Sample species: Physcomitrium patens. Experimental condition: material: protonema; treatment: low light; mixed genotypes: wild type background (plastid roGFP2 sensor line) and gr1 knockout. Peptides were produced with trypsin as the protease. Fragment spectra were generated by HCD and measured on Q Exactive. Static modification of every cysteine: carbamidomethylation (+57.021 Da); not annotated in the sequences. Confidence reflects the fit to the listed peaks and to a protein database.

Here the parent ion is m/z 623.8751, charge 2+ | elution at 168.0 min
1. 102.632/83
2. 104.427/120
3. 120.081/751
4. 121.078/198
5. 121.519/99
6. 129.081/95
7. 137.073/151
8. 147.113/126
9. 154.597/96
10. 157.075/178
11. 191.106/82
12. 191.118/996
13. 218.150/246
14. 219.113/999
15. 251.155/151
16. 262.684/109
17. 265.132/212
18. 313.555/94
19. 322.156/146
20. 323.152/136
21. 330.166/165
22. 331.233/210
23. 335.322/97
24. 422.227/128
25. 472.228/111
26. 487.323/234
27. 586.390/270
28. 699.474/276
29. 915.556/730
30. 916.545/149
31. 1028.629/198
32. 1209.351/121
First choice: AFISEIVGVIAK
Probability: 99%
PTMs: none | Molecular formula: C59H99N13O16 | Monoisotopic mass: 1245.7333 Da | Share of listed intensity explained: 67% | Bond coverage: 8 of 11 | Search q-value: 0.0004 | Protein match: Uncharacterized protein (LOC112293625, A9SIC8) | Residues: 233-244 | Protein's organism: Physcomitrium patens | Precursor neutral mass: 1245.736 Da
Labelled peaks: 120.081: imm F, 147.113: y1, 191.118: a2, 218.150: y2, 219.113: b2, 330.166: ISE internal, 331.233: y3, 487.323: y5, 586.390: y6, 699.474: y7, 915.556: y9, 1028.629: y10